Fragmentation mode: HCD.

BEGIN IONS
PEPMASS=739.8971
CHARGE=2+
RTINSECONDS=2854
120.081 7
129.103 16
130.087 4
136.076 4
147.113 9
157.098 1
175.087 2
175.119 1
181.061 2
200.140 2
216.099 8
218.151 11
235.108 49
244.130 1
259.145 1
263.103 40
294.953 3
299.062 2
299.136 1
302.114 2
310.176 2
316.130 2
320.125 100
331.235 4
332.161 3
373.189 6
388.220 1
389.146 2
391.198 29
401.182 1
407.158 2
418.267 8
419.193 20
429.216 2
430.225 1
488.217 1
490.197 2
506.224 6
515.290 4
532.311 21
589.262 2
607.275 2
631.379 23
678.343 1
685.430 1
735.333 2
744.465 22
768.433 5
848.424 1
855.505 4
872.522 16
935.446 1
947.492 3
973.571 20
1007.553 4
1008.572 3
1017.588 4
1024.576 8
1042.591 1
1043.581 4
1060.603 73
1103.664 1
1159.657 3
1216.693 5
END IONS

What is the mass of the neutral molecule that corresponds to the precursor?
1477.780 Da = 2 × (m/z − 1.00728).

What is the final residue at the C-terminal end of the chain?
The residue is lysine (K).

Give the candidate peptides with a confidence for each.
DFGVSTQLVNSIAK
Probability correct: 0.99
Not ruled out: n/a

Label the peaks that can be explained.
m/z 147.113: y(1)
m/z 218.151: y(2)
m/z 331.235: y(3)
m/z 418.267: y(4)
m/z 532.311: y(5)
m/z 631.379: y(6)
m/z 744.465: y(7)
m/z 872.522: y(8)
m/z 973.571: y(9)
m/z 1060.603: y(10)
m/z 1216.693: y(12)
m/z 263.103: b(2)
m/z 320.125: b(3)
m/z 419.193: b(4)
m/z 506.224: b(5)
m/z 607.275: b(6)
m/z 735.333: b(7)
m/z 848.424: b(8)
m/z 947.492: b(9)
m/z 129.103: y(1)-H2O
m/z 130.087: y(1)-NH3
m/z 200.140: y(2)-H2O
m/z 1042.591: y(10)-H2O
m/z 1043.581: y(10)-NH3
m/z 302.114: b(3)-H2O
m/z 401.182: b(4)-H2O
m/z 488.217: b(5)-H2O
m/z 589.262: b(6)-H2O
m/z 235.108: a(2)
m/z 391.198: a(4)
m/z 157.098: int GV
m/z 244.130: int GVS
m/z 120.081: immonium F

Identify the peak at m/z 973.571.
The annotation at m/z 973.571 is y(9), which stands for the last 9 residues (TQLVNSIAK), charge 1+.